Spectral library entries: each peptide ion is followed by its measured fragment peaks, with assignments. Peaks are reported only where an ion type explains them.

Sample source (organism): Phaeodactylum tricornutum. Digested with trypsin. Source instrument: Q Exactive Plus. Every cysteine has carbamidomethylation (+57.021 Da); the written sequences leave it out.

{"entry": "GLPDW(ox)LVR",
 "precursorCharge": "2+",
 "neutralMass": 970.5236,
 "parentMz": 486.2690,
 "peakList": {"70.066": [63, "imm. P"],"72.081": [24, "imm. V"],"86.097": [100, "imm. L/I"],"88.040": [3, "imm. D"],"112.087": [1, "imm. R-NH3"],"143.118": [40, "a2"],"158.092": [3, "y1-NH3"],"159.091": [6, "imm. W"],"171.112": [6, "b2"],"175.119": [25, "y1"],"185.092": [8, "int. PD-CO"],"185.164": [9, "int. LV-CO"],"213.087": [10, "int. PD"],"213.159": [4, "int. LV"],"257.159": [1, "y2-NH3"],"274.187": [3, "y2"],"387.271": [5, "y3"],"392.210": [3, "y6-H2O++"],"401.216": [11, "y6++"],"415.158": [3, "int. PDW(ox)"],"571.332": [7, "y4-H2O"],"589.342": [16, "y4"],"704.370": [21, "y5"],"801.423": [16, "y6"]}}
Certainty: 90%